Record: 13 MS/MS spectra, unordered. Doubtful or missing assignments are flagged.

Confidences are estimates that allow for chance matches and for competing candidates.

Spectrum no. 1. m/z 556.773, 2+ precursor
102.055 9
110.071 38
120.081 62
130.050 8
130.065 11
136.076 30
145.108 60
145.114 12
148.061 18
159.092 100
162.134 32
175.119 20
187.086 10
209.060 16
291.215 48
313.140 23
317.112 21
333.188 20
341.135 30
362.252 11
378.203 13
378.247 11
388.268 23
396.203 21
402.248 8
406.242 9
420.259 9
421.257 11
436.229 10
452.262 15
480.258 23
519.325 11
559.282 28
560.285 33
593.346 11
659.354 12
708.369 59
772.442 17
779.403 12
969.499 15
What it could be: no confident match
Observed mass: 1111.531 Da

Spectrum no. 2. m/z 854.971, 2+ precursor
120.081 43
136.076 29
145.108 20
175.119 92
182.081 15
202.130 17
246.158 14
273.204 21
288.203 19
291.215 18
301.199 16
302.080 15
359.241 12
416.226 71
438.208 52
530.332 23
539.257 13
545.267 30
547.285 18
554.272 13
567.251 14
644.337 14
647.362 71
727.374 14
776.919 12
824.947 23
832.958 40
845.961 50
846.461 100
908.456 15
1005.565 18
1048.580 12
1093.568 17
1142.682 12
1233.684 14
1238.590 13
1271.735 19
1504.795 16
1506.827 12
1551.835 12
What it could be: no reliable match
Observed mass: 1707.927 Da

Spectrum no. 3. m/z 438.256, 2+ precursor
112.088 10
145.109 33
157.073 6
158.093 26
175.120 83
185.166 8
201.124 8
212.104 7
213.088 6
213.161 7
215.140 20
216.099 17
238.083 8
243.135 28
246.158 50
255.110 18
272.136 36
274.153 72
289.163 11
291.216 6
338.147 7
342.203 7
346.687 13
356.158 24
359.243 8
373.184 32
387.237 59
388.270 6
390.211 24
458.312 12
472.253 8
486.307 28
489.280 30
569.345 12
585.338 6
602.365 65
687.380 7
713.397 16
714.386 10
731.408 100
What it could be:
  (itraq4)-ELVGRAS - 30%
Observed mass: 874.497 Da
Peak identities: 112.088 (imm R-NH3), 145.109 (tag ion), 185.166 (internal LV-CO), 213.161 (internal LV), 246.158 (a_1), 274.153 (b_1), 359.243 (a_2), 373.184 (y_4-NH3), 387.237 (b_2), 390.211 (y_4), 458.312 (a_3), 472.253 (y_5-NH3), 486.307 (b_3), 489.280 (y_5), 585.338 (y_6-NH3), 602.365 (y_6)

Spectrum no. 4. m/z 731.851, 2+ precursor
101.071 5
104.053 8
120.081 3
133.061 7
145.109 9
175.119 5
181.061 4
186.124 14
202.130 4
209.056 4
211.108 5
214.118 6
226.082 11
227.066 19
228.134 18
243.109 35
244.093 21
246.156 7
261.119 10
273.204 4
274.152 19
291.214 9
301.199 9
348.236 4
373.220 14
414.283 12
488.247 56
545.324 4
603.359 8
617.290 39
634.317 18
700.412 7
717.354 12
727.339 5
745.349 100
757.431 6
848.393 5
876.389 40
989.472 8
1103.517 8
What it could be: not identified
Observed mass: 1461.687 Da

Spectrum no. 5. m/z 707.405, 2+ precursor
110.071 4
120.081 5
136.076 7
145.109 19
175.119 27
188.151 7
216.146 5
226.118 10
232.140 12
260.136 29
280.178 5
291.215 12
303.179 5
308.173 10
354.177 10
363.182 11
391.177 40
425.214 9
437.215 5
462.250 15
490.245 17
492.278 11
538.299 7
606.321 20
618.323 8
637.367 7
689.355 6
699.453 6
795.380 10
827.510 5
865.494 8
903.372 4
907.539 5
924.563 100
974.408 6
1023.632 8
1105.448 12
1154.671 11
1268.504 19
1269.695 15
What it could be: unassigned
Observed mass: 1412.795 Da

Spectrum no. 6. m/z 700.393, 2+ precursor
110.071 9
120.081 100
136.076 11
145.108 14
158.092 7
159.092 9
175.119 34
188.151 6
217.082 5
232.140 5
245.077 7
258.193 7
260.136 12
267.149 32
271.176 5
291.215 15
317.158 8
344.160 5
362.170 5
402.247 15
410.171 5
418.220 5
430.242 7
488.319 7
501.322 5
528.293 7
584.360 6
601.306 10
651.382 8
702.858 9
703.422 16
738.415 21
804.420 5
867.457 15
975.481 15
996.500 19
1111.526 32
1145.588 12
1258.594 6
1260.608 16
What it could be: unassigned
Observed mass: 1398.771 Da

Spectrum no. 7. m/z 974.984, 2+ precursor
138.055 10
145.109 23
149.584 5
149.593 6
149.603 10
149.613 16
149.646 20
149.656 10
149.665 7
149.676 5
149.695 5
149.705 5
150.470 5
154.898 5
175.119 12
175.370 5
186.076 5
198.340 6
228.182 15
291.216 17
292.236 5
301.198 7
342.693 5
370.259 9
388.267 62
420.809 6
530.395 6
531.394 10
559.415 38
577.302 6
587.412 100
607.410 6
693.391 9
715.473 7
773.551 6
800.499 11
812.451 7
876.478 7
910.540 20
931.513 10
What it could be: no reliable match
Observed mass: 1947.953 Da

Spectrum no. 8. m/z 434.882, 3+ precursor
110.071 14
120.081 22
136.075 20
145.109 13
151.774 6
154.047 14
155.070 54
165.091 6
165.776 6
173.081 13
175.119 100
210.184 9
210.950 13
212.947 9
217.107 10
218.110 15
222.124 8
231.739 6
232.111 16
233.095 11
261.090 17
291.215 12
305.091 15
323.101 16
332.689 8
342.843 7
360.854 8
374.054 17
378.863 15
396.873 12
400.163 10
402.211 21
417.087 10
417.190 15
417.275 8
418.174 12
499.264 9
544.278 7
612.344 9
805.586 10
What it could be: no peptide assigned
Observed mass: 1301.624 Da

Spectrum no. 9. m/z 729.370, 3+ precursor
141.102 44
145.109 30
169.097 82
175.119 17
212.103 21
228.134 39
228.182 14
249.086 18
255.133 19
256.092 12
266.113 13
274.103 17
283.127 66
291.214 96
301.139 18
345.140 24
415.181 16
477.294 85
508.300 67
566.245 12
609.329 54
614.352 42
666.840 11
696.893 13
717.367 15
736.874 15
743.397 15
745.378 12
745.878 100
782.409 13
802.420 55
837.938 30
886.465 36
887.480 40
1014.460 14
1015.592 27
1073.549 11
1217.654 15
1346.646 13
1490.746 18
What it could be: no peptide assigned
Observed mass: 2185.088 Da

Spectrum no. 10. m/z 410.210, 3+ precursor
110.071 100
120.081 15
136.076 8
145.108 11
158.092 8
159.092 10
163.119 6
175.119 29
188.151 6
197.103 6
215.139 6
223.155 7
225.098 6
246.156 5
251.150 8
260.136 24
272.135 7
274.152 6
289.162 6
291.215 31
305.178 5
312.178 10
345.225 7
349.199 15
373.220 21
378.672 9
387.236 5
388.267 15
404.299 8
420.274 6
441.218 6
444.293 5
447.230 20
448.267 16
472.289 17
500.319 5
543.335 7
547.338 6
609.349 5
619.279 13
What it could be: none found
Observed mass: 1227.608 Da

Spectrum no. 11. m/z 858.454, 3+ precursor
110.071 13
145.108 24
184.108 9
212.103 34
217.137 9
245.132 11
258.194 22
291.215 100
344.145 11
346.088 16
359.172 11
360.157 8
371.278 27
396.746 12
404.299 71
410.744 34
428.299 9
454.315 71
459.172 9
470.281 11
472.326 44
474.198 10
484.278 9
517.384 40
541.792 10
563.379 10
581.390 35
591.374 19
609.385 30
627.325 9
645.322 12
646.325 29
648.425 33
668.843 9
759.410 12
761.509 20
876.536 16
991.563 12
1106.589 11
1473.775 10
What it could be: unassigned
Observed mass: 2572.340 Da

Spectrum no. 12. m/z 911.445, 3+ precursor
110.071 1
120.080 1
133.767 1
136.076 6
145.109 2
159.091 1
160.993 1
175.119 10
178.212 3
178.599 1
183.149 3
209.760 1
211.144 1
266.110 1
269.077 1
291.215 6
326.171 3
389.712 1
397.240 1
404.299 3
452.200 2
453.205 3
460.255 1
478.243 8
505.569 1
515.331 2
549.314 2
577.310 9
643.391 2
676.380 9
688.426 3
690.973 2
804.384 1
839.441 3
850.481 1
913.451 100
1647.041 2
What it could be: no peptide assigned
Observed mass: 2731.313 Da

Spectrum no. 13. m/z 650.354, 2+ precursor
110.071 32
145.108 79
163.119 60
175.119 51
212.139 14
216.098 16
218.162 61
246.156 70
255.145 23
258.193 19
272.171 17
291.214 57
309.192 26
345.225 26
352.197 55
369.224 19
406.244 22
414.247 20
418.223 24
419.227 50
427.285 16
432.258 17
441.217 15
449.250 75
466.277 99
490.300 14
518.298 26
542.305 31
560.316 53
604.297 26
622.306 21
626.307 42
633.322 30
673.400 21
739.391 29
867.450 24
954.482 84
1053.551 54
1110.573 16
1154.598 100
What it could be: unknown
Observed mass: 1298.693 Da

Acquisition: This one is from Mus musculus. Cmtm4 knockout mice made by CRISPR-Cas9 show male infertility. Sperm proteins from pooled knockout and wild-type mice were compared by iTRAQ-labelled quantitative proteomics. Recorded for this sample: material: sperm; itraq mix: Cmtm4 knockout and wild type. Proteins were proteolysed with trypsin. The experiment used Q Exactive as its mass spectrometer.